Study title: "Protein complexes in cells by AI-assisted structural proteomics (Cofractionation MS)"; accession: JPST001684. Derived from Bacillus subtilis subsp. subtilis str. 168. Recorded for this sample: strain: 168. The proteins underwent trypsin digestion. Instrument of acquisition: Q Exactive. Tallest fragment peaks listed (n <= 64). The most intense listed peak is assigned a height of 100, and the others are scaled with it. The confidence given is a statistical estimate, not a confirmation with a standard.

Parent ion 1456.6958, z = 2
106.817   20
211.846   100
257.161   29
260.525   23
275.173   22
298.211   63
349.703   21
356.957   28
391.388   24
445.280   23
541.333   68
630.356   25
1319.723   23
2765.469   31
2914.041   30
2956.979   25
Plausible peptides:
  LALVSGVFAESGQNASSTDEM[+15.9949]LEDAVQK - 60%
  something unlisted - 40%
Neutral mass: 2911.377 Da
Ions assigned:
- 275.173: y2
- 445.280: y4
- 298.211: b3
- 541.333: b6
- 257.161: y2-H2O